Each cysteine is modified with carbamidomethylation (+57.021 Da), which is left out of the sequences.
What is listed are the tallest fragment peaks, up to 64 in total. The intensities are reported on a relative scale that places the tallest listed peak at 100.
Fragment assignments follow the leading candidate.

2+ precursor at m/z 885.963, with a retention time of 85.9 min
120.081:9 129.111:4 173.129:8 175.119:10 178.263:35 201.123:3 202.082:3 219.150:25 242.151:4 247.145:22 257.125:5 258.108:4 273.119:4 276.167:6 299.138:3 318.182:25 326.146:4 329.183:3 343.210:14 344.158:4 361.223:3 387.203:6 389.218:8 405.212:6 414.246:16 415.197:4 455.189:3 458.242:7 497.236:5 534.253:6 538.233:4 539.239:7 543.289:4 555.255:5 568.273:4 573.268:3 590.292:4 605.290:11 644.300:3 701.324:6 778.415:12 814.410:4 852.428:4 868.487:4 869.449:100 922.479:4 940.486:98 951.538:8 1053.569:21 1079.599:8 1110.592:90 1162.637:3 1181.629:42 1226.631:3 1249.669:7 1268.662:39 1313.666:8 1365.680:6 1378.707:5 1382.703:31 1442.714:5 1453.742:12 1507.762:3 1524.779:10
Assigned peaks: 175.119 (y1); 343.210 (y3); 414.246 (y4); 543.289 (y5); 869.449 (y8); 940.486 (y9); 1053.569 (y10); 1110.592 (y11); 1181.629 (y12); 1268.662 (y13); 1382.703 (y14); 1453.742 (y15); 1524.779 (y16); 247.145 (b2); 318.182 (b3); 389.218 (b4); 590.292 (b6); 852.428 (y8-NH3); 922.479 (y9-H2O); 1365.680 (y14-NH3); 573.268 (b6-NH3); 644.300 (b7-NH3); 701.324 (b8-NH3); 814.410 (b9-NH3); 1507.762 (b16-H2O); 219.150 (a2); 361.223 (a4); 202.082 (internal-NS); 242.151 (internal-VAA); 257.125 (internal-AAN); 273.119 (internal-ANS); 329.183 (internal-SAGI); 344.158 (internal-AANS); 120.081 (imm. F)
Leading candidate: FVAANSAGIAPQTEAPAR [confident, 99%]
Calculated mass: 1769.9060 Da; Intensity explained: 76%; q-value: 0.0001; Source protein: Hypothetical conserved protein (RHE_CH01810, Q2K983); Observed mass: 1769.911 Da

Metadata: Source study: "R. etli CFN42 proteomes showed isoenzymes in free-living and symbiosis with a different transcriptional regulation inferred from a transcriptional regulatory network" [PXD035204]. Sample organism: Rhizobium etli CFN 42. Experimental condition: strain: CFN42; material: free-living cells; setting: free-living culture; time: 6 h growth; medium: minimal medium with ammonium chloride and succinate. Digestion was done with trypsin. The instrument in this experiment was LTQ; ions were fragmented by HCD.